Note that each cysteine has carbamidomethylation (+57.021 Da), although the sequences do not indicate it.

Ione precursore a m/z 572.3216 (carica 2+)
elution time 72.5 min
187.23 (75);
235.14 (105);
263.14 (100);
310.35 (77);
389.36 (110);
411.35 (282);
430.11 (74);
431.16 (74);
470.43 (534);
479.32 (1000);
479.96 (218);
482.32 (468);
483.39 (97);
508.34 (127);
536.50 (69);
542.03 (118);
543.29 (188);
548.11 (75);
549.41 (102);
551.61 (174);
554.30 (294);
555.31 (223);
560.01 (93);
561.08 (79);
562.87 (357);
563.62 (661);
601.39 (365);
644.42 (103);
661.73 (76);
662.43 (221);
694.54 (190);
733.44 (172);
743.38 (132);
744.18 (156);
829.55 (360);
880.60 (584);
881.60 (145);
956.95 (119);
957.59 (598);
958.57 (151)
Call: SVQDILATYK(+6.02), toss-up
What each peak is:
601.39 y5
829.55 y7
957.59 y8
479.32 y8^2+
187.23 b2
430.11 b4
543.29 b5
563.62 precursor-H2O^2+
958.57 y8 iso1

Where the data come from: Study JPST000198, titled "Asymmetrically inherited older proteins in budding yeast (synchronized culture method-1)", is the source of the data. Sampled organism(s): Saccharomyces cerevisiae. The sample: material: mother cells; treatment: alpha-factor synchronization; time: one cell cycle after G1 release; fraction: fraction 10. The protein sample was treated with trypsin for digestion. Measured on LTQ Orbitrap. Low-resolution MS/MS; allow 0.5 m/z on fragment masses.